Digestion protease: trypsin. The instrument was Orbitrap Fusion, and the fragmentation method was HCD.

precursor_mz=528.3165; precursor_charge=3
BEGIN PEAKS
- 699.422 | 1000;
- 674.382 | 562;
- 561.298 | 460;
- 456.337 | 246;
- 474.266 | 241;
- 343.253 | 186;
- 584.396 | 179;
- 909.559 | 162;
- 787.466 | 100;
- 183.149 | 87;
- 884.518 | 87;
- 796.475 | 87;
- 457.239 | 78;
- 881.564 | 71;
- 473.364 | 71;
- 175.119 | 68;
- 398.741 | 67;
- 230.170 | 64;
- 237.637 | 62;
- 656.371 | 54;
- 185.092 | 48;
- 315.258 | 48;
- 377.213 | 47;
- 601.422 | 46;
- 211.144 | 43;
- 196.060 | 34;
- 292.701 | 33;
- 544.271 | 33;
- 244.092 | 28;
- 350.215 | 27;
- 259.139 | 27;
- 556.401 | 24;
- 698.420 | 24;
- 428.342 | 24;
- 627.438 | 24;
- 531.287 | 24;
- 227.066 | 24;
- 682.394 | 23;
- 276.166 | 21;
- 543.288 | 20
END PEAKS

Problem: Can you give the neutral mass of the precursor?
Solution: 1581.928 Da, calculated as (m/z − 1.00728) × 3.

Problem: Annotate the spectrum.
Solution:
175.119  y1
183.149  internal PL-28
185.092  internal SP
211.144  internal PL
230.170  tag ion
237.637  y4^2
244.092  internal QD
259.139  y2-17
276.166  y2
315.258  a1
343.253  b1
377.213  y3
428.342  a2
456.337  b2
457.239  y4-17
474.266  y4
543.288  y5-18
544.271  y5-17
556.401  a3
561.298  y5
584.396  b3
656.371  y6-18
674.382  y6
682.394  b4-17
699.422  b4
787.466  y7
796.475  b5
881.564  a6
884.518  y8
909.559  b6

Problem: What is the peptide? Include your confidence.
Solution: (tmt)-LLQDPLLSPTTR
Confidence: 0.99
Other candidates: nothing close

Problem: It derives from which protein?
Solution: Protein 4.1 homolog (cora, Q9V8R9), residues 652 to 663.